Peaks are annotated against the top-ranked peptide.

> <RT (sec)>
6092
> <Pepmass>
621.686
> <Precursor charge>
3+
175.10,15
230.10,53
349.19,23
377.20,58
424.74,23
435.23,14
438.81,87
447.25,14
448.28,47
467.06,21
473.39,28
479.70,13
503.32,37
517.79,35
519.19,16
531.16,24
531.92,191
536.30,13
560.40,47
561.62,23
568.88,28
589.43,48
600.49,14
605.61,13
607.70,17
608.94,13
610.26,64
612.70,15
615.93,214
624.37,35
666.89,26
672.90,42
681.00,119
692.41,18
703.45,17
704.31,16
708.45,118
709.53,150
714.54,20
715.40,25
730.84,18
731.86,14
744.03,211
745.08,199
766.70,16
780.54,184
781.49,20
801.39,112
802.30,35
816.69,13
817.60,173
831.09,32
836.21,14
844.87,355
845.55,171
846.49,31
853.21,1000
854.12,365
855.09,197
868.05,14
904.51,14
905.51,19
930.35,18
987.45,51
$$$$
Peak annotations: {"a1": 349.19, "b1": 377.20, "b4++": 438.81, "b2": 448.28, "y5": 503.32, "b6++": 531.92, "b7++": 560.40, "b8++": 624.37, "y11++": 672.90, "b9++": 681.00, "y12++": 708.45, "b10++": 709.53, "y13++": 744.03, "b12++": 780.54, "y8": 801.39, "y8 iso1": 802.30, "b13++": 844.87, "y10": 987.45}
Rank 1: [TMT6plex]-FAAK[TMT6plex]GEGQLGAAER 0.99
Chemical formula: C76[13C]8H137N21[15N]2O24
Bond coverage: 11 of 13
From protein: Elongation factor 2 (Eef2, P05197)
Protein's organism: Rattus norvegicus
Residues whose order the peaks leave open: G5-E6

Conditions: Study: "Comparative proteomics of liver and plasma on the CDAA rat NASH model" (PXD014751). The sample is from Rattus norvegicus. Conditions of this sample: strain: Han Wistar (RjHan:WI); time: 12 weeks on diet; diet: CDAA and CSAA animals mixed in one TMT plex. Digestion of the proteins employed trypsin. Precursors were fragmented using CID; instrument: Orbitrap Fusion Lumos. Low-resolution MS/MS; allow 0.5 m/z on fragment masses.